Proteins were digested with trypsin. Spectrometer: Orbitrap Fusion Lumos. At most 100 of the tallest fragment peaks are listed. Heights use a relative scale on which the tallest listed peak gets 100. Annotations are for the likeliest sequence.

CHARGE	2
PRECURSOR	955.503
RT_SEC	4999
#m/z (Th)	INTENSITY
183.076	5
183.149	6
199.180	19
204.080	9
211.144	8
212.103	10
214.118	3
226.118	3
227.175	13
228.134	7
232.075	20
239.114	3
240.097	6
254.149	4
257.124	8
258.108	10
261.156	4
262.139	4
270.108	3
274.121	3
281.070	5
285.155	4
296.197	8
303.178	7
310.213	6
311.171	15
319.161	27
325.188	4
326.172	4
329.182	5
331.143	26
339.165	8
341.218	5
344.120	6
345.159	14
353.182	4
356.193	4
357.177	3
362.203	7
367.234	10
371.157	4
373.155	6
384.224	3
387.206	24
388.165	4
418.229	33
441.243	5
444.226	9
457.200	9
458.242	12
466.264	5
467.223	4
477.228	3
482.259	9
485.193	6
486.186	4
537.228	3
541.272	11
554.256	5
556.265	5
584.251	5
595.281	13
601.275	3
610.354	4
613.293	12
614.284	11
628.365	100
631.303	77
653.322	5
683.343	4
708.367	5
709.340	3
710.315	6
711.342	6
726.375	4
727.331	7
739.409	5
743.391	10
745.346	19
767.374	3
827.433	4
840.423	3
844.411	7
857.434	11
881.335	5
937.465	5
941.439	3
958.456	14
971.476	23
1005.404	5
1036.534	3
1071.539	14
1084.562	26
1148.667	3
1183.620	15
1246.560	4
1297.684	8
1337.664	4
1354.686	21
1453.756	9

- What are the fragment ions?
  183.076 [b2-H2O]; 228.134 [int AGV]; 240.097 [b3-H2O]; 258.108 [b3]; 261.156 [y2]; 270.108 [int PGD]; 285.155 [int GVQ]; 311.171 [int VNP]; 329.182 [a4]; 339.165 [b4-H2O]; 341.218 [int LLN]; 356.193 [int VQQ]; 357.177 [b4]; 362.203 [y3]; 371.157 [int PGDT]; 441.243 [int LNVN]; 467.223 [b5-H2O]; 477.228 [y4]; 595.281 [b6-H2O]; 613.293 [b6]; 631.303 [y6]; 708.367 [b7-H2O]; 726.375 [b7]; 727.331 [y7-H2O]; 745.346 [y7]; 844.411 [y8]; 941.439 [y9-NH3]; 958.456 [y9]; 1071.539 [y10]

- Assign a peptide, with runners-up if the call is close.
  EAGVQQILLNVNPGDTNK (confidence 99%)

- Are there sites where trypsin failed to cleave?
  It has none.

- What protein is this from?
  Putative hydroxypyruvate isomerase (g.18730, A0A1B6GYA6, Cuerna arida), residues 9 to 26.